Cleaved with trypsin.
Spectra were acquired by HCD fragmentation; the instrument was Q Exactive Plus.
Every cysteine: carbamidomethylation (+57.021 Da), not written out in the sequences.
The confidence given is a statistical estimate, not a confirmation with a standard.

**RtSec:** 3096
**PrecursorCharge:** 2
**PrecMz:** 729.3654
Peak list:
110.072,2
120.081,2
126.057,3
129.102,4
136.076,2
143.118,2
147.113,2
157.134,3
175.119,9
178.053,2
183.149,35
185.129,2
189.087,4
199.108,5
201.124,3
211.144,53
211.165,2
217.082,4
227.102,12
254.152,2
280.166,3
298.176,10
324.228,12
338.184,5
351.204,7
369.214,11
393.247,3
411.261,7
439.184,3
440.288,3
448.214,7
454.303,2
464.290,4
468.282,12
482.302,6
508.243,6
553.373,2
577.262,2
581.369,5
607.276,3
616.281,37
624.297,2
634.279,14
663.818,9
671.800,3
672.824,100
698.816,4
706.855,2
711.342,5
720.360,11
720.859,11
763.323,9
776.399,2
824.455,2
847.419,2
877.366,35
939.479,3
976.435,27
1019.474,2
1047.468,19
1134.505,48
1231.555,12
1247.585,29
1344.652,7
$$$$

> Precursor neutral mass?
From (m/z − 1.00728) × 2 we get 1456.716 Da.

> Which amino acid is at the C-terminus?
R, arginine.

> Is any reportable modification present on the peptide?
No, there is none to report.

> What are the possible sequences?
  IPLSAVNEGESGER (almost certain)

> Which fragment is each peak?
ion	m/z
y13(2+)	672.824
b2	211.144
y11	1134.505
a2	183.149
y8	877.366
y12	1247.585
y9	976.435
y10	1047.468
y6	634.279
b3	324.228
internal PLSAV	468.282
parent-NH3(2+)	720.859
internal PLSA	369.214
parent-H2O(2+)	720.360
internal PLS	298.176
y7	763.323
y1	175.119
y13-H2O(2+)	663.818
y4	448.214
b4	411.261
y13	1344.652
b5	482.302
b6	581.369
b5-H2O	464.290
internal ES-CO	189.087
internal ES	217.082
internal LS	201.124
b4-H2O	393.247
internal PLS-H2O	280.166
y8(2+)	439.184
a5	454.303
y12(2+)	624.297
b8	824.455
a6	553.373
y5	577.262

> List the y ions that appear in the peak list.
y1, y4, y5, y6, y7, y8, y9, y10, y11, y12 and y13.

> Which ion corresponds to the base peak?
You are looking at y13(2+) at m/z 672.824, which corresponds to the last 13 residues (PLSAVNEGESGER), charge 2+.